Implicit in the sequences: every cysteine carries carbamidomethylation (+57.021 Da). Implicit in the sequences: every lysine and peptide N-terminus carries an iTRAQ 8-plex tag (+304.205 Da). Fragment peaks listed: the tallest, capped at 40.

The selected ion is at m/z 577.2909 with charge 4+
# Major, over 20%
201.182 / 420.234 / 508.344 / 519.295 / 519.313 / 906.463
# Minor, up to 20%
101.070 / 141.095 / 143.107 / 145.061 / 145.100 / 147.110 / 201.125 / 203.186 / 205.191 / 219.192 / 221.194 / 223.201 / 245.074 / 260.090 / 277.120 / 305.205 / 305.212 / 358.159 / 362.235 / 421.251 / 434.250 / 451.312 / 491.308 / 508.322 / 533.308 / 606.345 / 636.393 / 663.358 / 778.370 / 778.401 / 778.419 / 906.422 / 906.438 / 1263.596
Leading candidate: DVSGDQIEDMFEQGK (confident, 99%)
Chemical formula: C84[13C]14H156N24[15N]2O35S | Monoisotopic mass: 2305.1358 Da | Explained intensity: 53% | Protein: t-SNARE coiled-coil homology domain-containing protein (STX11, A0ABI7WTB0) | Position in protein: 203-217 | Organism: Felis catus
Explained peaks:
451.312  y1
508.344  y2
636.393  y3
420.234  b1
519.313  b2
606.345  b3
663.358  b4
778.401  b5
906.438  b6
1263.596  b9
491.308  a2
145.061  SG internal
245.074  ED internal
277.120  FE internal
358.159  IED internal
101.070  imm Q
305.212  whole tag

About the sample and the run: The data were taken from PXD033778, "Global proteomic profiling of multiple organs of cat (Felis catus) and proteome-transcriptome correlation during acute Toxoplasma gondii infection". In terms of species, the sample is from Felis catus. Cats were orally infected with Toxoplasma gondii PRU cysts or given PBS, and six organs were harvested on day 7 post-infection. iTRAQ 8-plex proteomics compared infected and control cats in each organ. Conditions of this sample: time: 7 days post-infection. Digested with trypsin. The instrument used was TripleTOF 5600.